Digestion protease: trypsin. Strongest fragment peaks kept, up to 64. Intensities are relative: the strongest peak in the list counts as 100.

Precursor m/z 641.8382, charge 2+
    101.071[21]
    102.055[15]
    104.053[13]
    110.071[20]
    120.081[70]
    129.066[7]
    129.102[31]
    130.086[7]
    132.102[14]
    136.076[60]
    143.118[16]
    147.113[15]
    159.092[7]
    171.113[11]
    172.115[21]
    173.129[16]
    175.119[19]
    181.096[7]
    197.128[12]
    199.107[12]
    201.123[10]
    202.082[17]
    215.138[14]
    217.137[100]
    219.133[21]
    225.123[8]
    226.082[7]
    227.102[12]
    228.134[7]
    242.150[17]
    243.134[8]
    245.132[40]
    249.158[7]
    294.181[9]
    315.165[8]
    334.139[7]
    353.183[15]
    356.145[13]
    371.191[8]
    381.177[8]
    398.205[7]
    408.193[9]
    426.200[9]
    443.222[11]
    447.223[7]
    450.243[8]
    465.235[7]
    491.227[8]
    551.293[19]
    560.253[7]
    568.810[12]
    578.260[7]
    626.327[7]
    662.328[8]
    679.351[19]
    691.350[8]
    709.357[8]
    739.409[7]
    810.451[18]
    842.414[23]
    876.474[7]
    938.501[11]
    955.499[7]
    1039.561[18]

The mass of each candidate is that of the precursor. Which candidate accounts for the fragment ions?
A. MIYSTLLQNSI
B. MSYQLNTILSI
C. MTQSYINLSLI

A. Totals of matched b and y ions: 5 for A, 2 for B and 1 for C.

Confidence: confident, 99%
Annotated peaks:
  217.137 a2
  136.076 imm(Y)
  245.132 b2
  219.133 y2
  101.071 imm(Q)
  132.102 y1
  104.053 imm(M)
  443.222 y4-H2O
  201.123 y2-H2O
  408.193 b3
  315.165 y3-H2O
  691.350 b6-H2O
  709.357 b6
  578.260 b5-H2O
  465.235 int(IYST)